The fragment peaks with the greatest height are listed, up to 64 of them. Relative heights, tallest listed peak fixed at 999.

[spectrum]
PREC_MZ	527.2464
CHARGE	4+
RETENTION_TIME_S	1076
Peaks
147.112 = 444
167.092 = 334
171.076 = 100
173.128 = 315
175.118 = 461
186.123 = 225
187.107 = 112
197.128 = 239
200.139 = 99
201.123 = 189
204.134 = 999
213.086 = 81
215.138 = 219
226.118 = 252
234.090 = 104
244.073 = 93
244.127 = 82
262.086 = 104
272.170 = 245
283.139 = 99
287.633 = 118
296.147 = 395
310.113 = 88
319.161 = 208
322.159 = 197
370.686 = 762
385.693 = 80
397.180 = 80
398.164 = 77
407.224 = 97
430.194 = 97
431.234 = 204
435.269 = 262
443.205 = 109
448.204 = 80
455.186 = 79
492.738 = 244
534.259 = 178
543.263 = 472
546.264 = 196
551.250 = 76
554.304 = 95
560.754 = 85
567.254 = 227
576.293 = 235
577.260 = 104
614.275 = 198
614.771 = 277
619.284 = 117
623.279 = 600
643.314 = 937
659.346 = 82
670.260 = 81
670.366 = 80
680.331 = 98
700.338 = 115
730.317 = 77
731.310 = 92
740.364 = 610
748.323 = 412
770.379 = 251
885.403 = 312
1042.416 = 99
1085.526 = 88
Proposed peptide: GNKDGFEIC[+57.0215]TVDH[+57.0215]KEDGK
Confidence in the match: fairly confident, 90%
Mods: carbamidomethylation on C9 and carbamidomethylation on H13
Calculated monoisotopic mass: 2104.9484 Da
Precursor error: +3.8 ppm
Matched intensity: 54%
Cleavages seen: 12 of 17
From protein: Calcineurin-like phosphoesterase domain-containing protein (PHATRDRAFT_48680, B7G833)
Organism: Phaeodactylum tricornutum
Residues the ladder does not order: G1-F6
Marked peaks: 147.112 (y1), 173.128 (int TV-28), 186.123 (y2-18), 187.107 (y2-17), 201.123 (int TV), 204.134 (y2), 234.090 (int C[+57.0215]T-28), 244.073 (int C[+57.0215]T-18), 244.127 (int KD), 262.086 (int C[+57.0215]T), 272.170 (a3), 283.139 (b3-17), 310.113 (int DH[+57.0215]), 319.161 (y3), 385.693 (y6^2), 397.180 (b4-18), 398.164 (b4-17), 430.194 (y4-18), 443.205 (y7^2), 448.204 (y4), 455.186 (b5-17), 492.738 (y8^2), 534.259 (y9-18^2), 543.263 (y9^2), 567.254 (int DH[+57.0215]KE), 576.293 (y5), 614.275 (y10-18^2), 614.771 (y10-17^2), 619.284 (b6), 623.279 (y10^2), 730.317 (b7-18), 748.323 (b7), 770.379 (y6), 885.403 (y7), 1085.526 (y9)

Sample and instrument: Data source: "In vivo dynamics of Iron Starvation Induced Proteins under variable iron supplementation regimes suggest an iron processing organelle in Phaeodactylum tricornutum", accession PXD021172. Species sampled: Phaeodactylum tricornutum. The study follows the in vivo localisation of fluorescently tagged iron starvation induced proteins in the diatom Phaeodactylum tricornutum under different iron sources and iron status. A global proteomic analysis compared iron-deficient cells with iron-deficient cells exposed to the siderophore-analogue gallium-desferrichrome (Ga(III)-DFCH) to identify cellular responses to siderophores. Recorded for this sample: material: cells. Peptides were generated by digestion with trypsin. Data were collected on Q Exactive Plus.